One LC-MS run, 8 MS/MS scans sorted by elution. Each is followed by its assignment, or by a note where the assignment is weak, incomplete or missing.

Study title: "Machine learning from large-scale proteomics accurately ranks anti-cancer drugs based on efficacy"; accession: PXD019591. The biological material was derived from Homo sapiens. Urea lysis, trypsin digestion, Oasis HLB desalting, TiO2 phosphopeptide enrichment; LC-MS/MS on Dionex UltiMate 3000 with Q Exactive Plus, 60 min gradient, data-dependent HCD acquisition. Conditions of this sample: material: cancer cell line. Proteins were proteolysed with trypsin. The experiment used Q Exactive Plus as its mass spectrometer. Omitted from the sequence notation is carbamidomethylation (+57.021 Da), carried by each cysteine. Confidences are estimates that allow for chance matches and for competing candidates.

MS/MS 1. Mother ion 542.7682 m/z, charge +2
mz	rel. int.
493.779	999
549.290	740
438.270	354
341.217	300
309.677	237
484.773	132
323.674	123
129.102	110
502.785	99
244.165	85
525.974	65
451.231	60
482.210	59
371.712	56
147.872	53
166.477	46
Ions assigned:
129.102 y1-18
244.165 y2
323.674 b6-98^2
341.217 y3
438.270 y4
493.779 precursor-98^2
549.290 b5-98
Ranked matches:
- RVSHS[Phospho]PPPK, probability 80%
- RVS[Phospho]HSPPPK, probability 10%

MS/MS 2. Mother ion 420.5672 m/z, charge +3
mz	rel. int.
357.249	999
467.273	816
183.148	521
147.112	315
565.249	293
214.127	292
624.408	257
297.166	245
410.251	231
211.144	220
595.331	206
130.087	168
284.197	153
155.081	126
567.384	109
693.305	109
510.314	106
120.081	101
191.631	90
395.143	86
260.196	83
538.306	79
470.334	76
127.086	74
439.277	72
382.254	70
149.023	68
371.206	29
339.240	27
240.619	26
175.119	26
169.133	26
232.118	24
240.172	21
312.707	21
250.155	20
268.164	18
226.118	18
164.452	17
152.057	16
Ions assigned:
127.086 GP-28 internal
130.087 y1-17
147.112 y1
155.081 GP internal
183.148 PI-28 internal
211.144 PI internal
214.127 b2
226.118 AGP internal
260.196 y2
268.164 GPI internal
284.197 y5^2
297.166 b3-98
312.707 y6^2
339.240 y3-18
357.249 y3
395.143 b3
410.251 b4-98
467.273 b5-98
470.334 y4
538.306 b6-98
565.249 b5
567.384 y5
595.331 b7-98
624.408 y6
693.305 b7
Ranked matches:
- RGT[Phospho]IGAGPIPIK, probability 99%

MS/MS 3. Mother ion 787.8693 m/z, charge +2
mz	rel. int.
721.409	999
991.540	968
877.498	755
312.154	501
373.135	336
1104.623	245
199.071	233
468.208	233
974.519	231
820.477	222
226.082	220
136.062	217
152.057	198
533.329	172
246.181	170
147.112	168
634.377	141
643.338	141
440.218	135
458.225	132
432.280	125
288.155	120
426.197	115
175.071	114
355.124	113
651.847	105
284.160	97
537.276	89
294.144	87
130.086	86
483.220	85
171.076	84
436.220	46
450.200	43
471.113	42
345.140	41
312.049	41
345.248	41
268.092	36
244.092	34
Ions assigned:
130.086 y1-17
147.112 y1
175.071 b2
244.092 b3-98
246.181 y2
288.155 VST internal
345.248 y3
373.135 b4-98
432.280 y4
471.113 b4
533.329 y5
634.377 y6
651.847 y13-98^2
721.409 y7
820.477 y8
877.498 y9
974.519 y10-17
991.540 y10
1104.623 y11
Ranked matches:
- SSS[Phospho]ELNGVSTTSVVK, probability 98%

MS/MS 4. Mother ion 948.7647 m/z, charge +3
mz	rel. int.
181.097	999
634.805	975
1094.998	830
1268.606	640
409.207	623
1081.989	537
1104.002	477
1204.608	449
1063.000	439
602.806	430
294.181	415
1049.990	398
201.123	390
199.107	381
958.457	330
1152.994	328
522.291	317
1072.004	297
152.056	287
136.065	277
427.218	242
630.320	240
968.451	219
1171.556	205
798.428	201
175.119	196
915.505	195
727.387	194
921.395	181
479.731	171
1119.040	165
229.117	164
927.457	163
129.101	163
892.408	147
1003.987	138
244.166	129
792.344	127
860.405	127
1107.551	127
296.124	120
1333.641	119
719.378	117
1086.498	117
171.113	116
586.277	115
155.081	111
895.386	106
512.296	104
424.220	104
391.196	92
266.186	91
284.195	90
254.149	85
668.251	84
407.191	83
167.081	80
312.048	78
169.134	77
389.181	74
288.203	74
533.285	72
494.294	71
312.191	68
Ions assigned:
175.119 y1
201.123 a2
229.117 b2
254.149 PGV internal
288.203 y2
294.181 LPT-18 internal
312.191 LPT internal
391.196 y7-17^2
409.207 b4-18
427.218 b4
512.296 y4
522.291 b5-18
586.277 y10^2
602.806 y11-64^2
634.805 y11^2
727.387 y6
798.428 y7
860.405 y16-64^2
892.408 y16^2
927.457 y8
1104.002 y21-98^2
1107.551 y10-64
1152.994 y21^2
1171.556 y10
1204.608 y11-64
1268.606 y11
1333.641 y12-64
Ranked matches:
- DLPTIPGVTS[Phospho]PSSDEPPM[Oxidation]EASQSHLR, probability 70%
- DLPTIPGVT[Phospho]SPSSDEPPM[Oxidation]EASQSHLR, probability 15%
- another sequence or form, probability 15%

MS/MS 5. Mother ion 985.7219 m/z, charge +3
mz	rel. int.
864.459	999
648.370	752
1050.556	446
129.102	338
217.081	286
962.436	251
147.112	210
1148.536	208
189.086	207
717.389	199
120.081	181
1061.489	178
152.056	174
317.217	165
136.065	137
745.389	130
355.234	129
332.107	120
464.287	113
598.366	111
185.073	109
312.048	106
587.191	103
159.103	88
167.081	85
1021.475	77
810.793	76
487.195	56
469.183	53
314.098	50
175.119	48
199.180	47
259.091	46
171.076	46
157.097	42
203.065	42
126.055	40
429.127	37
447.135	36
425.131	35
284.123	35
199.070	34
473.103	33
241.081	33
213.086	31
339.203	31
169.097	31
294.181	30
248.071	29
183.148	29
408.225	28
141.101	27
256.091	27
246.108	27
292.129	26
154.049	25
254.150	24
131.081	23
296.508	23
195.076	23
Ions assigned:
120.081 imm(F)
129.102 y1-18
147.112 y1
189.086 a2
199.070 b2-18
203.065 DS internal
217.081 b2
241.081 EE-18 internal
246.108 SAS internal
259.091 EE internal
292.129 SFG internal
314.098 b3-18
317.217 y3
332.107 b3
429.127 b4-18
447.135 b4
464.287 y4
587.191 b6-98
648.370 y6
717.389 y7-98
864.459 y8-98
962.436 y8
1050.556 y10-98
1148.536 y10
Ranked matches:
- SEDDS[Phospho]AKFDSNEEDSASVFS[Phospho]PSFGLK, probability 55%
- SEDDSAKFDS[Phospho]NEEDSASVFS[Phospho]PSFGLK, probability 30%
- another sequence or form, probability 15%

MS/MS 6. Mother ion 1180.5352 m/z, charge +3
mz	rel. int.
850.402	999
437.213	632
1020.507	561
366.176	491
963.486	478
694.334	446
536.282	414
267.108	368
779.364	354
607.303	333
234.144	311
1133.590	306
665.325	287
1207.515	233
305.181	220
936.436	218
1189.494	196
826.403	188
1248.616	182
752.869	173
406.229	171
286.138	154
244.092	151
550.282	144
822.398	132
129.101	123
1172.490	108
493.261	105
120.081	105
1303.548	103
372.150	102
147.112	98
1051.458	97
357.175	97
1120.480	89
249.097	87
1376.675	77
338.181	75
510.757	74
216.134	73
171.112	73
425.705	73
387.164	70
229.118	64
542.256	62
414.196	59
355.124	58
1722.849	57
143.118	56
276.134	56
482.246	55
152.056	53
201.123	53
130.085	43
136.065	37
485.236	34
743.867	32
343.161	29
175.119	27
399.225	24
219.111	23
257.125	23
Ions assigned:
120.081 imm(F)
129.101 y1-18
130.085 y1-17
143.118 VA-28 internal
147.112 y1
171.112 VA internal
201.123 VE-28 internal
216.134 y2-18
219.111 b4^2
229.118 VE internal
234.144 y2
244.092 EN internal
249.097 b2-18
257.125 QQ internal
267.108 b2
276.134 QF internal
286.138 GLD internal
305.181 y3
338.181 a3
343.161 VEN internal
357.175 LDQ internal
366.176 b3
372.150 DQQ internal
387.164 NQSG internal
399.225 VAVE internal
406.229 y4
414.196 AVEN internal
425.705 b8^2
437.213 b4
482.246 b9^2
485.236 LDQQ internal
493.261 y5
510.757 b10^2
536.282 b5
550.282 y6
607.303 y7
665.325 b6
694.334 y8
743.867 b14-18^2
752.869 b14^2
779.364 b7
822.398 y9
826.403 b15^2
850.402 b8
936.436 y10
963.486 b9
1020.507 b10
1051.458 y11
1120.480 y12-98
1133.590 b11
1207.515 y13-98
1248.616 b12
1376.675 b13
1722.849 b16
Ranked matches:
- [Acetyl]-SHVAVENALGLDQQFAGLDLNSS[Phospho]DNQSGGSTASK, probability 80%
- [Acetyl]-SHVAVENALGLDQQFAGLDLNS[Phospho]SDNQSGGSTASK, probability 20%

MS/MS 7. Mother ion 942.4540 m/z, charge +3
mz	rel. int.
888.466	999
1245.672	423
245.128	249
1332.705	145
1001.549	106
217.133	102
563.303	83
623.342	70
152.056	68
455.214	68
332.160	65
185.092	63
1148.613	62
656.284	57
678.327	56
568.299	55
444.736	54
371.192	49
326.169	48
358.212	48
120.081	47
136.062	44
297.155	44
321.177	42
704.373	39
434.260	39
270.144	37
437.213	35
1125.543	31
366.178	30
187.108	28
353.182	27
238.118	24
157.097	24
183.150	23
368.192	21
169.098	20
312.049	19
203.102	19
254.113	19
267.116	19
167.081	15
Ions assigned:
120.081 imm(F)
157.097 SP-28 internal
167.081 SP-18 internal
169.098 b2-18
185.092 SP internal
187.108 b2
203.102 TT internal
217.133 PF-28 internal
245.128 PF internal
270.144 b3-18
297.155 PAQ internal
321.177 y3
326.169 PLD internal
332.160 SPF internal
358.212 PFI internal
368.192 PAQA internal
371.192 b4-18
434.260 y4
444.736 y8^2
455.214 PLDE internal
563.303 y5
568.299 PLDEL internal
623.342 y11^2
678.327 y6
888.466 y8
1001.549 y9
1125.543 b12-98
1148.613 y10
1245.672 y11
1332.705 y12
Ranked matches:
- VSTTTDS[Phospho]PVSPAQAASPFIPLDELSSK, probability 40%
- VSTTTDSPVS[Phospho]PAQAASPFIPLDELSSK, probability 35%
- VST[Phospho]TTDSPVSPAQAASPFIPLDELSSK, probability 5%
- another sequence or form, probability 20%

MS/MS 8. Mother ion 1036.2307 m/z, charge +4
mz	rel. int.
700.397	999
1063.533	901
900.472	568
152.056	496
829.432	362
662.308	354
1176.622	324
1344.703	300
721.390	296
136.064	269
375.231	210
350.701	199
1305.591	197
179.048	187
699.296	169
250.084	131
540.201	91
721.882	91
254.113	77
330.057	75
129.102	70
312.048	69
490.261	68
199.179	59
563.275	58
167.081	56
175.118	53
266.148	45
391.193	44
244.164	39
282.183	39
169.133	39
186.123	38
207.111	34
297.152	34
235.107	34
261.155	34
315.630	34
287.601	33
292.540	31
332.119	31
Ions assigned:
175.118 y1
186.123 GK internal
207.111 YA-28 internal
235.107 YA internal
266.148 PPA internal
350.701 y6^2
375.231 y3
490.261 y4
540.201 b5
662.308 b13^2
700.397 y6
721.390 y13^2
829.432 y7
900.472 y8
1063.533 y9
1176.622 y10
1305.591 b13-18
1344.703 y12
Ranked matches:
- ADSHEGEVAEGKLPS[Phospho]PPGPQELLDS[Phospho]PPALYAEPLDSLR, probability 85%
- another sequence or form, probability 15%